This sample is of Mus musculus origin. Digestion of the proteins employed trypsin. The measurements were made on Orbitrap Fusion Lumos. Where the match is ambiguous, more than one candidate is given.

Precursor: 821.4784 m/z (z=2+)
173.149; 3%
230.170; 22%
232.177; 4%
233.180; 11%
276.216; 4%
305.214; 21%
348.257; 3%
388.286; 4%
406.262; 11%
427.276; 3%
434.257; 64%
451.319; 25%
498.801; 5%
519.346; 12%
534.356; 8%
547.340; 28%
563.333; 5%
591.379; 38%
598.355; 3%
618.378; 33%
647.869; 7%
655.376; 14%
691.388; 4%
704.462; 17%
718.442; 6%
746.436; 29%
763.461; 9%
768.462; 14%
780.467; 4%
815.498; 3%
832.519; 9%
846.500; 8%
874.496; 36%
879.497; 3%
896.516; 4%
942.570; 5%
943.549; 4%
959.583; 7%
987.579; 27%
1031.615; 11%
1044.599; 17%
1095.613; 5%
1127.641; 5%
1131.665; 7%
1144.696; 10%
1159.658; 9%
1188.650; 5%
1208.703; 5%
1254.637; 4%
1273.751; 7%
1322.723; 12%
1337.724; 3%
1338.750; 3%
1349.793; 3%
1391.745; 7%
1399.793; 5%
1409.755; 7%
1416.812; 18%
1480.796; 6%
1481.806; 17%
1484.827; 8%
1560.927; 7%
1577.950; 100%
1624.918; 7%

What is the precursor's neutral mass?
With 1.00728 as the proton mass, (m/z − 1.00728) × 2 = 1640.942 Da.

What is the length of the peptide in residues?
Its length is 9 residues.

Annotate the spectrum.
305.21 -> intact tag | 406.26 -> a1 | 434.26 -> b1 | 451.32 -> y1 | 519.35 -> a2 | 534.36 -> y2-CH4SO | 547.34 -> b2 | 591.38 -> y3-CH4SO | 598.36 -> y2 | 618.38 -> b3 | 655.38 -> y3 | 704.46 -> y4-CH4SO | 718.44 -> a4 | 746.44 -> b4 | 768.46 -> y4 | 832.52 -> y5-CH4SO | 846.50 -> a5 | 874.50 -> b5 | 879.50 -> y5-NH3 | 896.52 -> y5 | 959.58 -> a6 | 987.58 -> b6 | 1031.62 -> y7-CH4SO | 1044.60 -> b7 | 1095.61 -> y7 | 1127.64 -> b8-CH4SO | 1144.70 -> y8-CH4SO | 1208.70 -> y8

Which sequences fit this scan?
[+304.2071]-EIAQQLGM[+15.9949]K[+304.2071]
Estimated probability: 0.99

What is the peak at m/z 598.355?
Identity of m/z 598.355: y2 - the last 2 residues (MK), charge 1+.

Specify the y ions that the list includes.
y1, y2, y3, y4, y5, y7 and y8.